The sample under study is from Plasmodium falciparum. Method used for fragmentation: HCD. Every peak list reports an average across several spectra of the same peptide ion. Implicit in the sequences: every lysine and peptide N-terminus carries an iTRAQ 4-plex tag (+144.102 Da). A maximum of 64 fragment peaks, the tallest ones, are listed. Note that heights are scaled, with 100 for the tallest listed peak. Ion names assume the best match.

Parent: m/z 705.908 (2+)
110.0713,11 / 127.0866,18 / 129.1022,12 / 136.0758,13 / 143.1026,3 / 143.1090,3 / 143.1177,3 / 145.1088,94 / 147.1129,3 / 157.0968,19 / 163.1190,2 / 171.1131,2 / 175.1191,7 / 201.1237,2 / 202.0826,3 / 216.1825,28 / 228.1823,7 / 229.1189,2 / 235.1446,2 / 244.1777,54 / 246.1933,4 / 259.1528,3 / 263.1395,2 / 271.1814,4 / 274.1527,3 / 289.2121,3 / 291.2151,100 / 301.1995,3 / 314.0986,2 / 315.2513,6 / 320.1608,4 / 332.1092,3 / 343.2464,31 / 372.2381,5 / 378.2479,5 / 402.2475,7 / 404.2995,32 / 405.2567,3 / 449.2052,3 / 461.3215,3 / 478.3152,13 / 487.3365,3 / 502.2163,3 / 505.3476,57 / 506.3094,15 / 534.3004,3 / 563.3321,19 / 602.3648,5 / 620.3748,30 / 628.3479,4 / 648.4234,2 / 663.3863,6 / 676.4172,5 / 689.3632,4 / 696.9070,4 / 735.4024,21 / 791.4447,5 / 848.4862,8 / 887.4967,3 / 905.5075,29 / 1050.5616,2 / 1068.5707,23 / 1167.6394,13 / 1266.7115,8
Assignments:
291.22  y1 +K
404.30  y2 +L
505.35  y3 +T
620.37  y4 +D
735.40  y5 +D
848.49  y6 +I
905.51  y7 +G
1068.57  y8 +Y
1167.64  y9 +V
244.18  b1 +V
343.25  b2 +V
506.31  b3 +Y
563.33  b4 +G
676.42  b5 +I
791.44  b6 +D
487.34  y3-H2O
602.36  y4-H2O
887.50  y7-H2O
1050.56  y8-H2O
216.18  a1
315.25  a2
478.32  a3
648.42  a5
696.91  precursor-H2O 2+
143.12  internal-GI-CO
171.11  internal-GI
201.12  internal-ID-CO
229.12  internal-ID
235.14  internal-VY-CO
263.14  internal-VY
314.10  internal-DDT-H2O
320.16  internal-VYG
332.11  internal-DDT
449.21  internal-YGID
136.08  imm Y
145.11  cleaved tag
Top candidate: VVYGIDDTLK - 0.99
Modifications: only the fixed ones
Formula: C59[13C]6H107N13[15N]2O19
Calculated monoisotopic mass: 1409.8010 Da
Backbone bonds with an ion: 9 of 9
Residues whose order the peaks leave open: none